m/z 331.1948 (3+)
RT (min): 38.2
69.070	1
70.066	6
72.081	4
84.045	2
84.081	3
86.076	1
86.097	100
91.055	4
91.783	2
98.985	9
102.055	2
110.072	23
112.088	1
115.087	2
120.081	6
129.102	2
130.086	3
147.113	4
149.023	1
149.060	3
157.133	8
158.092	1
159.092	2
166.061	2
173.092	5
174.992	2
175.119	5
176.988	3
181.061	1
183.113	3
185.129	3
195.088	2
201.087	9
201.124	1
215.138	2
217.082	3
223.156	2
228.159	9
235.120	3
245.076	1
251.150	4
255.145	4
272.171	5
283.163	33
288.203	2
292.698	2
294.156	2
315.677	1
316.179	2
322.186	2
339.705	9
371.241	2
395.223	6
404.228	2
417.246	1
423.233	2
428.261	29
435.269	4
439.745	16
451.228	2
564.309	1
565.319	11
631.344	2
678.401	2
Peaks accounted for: y1 at 175.119; y2 at 272.171; y3 at 371.241; y4 at 428.261; y5 at 565.319; y5²⁺ at 283.163; y6 at 678.401; y6²⁺ at 339.705; y7²⁺ at 404.228; y8²⁺ at 439.745; b2 at 185.129; b5 at 564.309; y1-NH3 at 158.092; y2-NH3 at 255.145; y7-H2O²⁺ at 395.223; a2 at 157.133; int(AE-CO) at 173.092; int(HG) at 195.088; int(AE) at 201.087; int(IH-CO) at 223.156; int(IH) at 251.150; int(HGV) at 294.156; int(AEIH) at 451.228; Imm-P at 70.066; Imm-V at 72.081; Imm-E-H2O at 84.045; Imm-L/I at 86.097; Imm-E at 102.055; Imm-H at 110.072; Imm-R-NH3 at 112.088
Leading candidate: LAEIHGVPR
Conf.: very strong, 99%
PTMs: none | Chemical formula: C44H74N14O12 | Theoretical neutral mass: 990.5611 Da | Backbone bonds with an ion: 8 of 8 | Observed mass: 990.563 Da

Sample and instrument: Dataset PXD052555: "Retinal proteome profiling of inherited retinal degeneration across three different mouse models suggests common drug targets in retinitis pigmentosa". The specimen is from Mus musculus. Sample conditions: material: retina; genotype: wild type; health: healthy; time: postnatal day 38; setting: dark rearing to postnatal day 28, then cyclic light rearing for 9 days; sex: male. Proteins were digested with trypsin. Fragmentation by HCD; spectra measured on Q Exactive.